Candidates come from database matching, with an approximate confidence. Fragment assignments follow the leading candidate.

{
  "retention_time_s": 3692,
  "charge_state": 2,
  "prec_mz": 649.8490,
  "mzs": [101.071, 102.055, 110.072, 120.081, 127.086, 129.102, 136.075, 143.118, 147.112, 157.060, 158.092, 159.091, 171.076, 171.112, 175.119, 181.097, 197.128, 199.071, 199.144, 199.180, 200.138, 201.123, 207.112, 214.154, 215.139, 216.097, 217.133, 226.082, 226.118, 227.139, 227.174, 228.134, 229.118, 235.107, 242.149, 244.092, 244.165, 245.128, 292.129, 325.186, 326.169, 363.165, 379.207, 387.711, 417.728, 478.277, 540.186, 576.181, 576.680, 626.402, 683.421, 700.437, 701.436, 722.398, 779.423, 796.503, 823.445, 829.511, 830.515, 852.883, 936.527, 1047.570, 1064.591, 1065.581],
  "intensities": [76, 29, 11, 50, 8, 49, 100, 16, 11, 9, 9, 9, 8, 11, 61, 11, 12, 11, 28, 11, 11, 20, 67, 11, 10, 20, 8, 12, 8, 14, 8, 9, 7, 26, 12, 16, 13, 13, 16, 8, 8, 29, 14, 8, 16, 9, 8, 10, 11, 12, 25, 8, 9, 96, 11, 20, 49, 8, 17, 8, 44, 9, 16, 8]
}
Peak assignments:
136.075: imm Y
722.398: y6
101.071: imm Q
207.112: a2
175.119: y1
120.081: imm F
823.445: y7
936.527: y8
363.165: b3
235.107: b2
292.129: internal YQ
1064.591: y9
379.207: y3
245.128: internal PF
242.149: internal QL
197.128: internal LT-H2O
214.154: internal QL-CO
215.139: internal LT
478.277: y4
1047.570: y9-NH3
158.092: y1-NH3
217.133: internal PF-CO
Potential peptides:
#1 AYQLTPFVGFR: 99%
Precursor error: +1.2 ppm; Share of listed intensity explained: 57%; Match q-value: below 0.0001; Protein match: Uncharacterized protein (PHATRDRAFT_54686, B7G2A6); Location: 153-163; Organism: Phaeodactylum tricornutum; Precursor neutral mass: 1297.683 Da; Residues the ladder does not order: A1-Y2, P6-F7, G9-F10

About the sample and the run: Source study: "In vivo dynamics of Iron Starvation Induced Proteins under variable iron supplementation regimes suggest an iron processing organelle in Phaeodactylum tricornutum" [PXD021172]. The biological material was derived from Phaeodactylum tricornutum. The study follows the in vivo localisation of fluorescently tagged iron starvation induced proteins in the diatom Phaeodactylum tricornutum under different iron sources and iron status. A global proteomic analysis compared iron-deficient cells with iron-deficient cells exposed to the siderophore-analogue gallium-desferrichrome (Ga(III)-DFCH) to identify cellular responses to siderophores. Conditions of this sample: material: cells. The peptides come from proteins digested with trypsin. Instrument = Q Exactive Plus.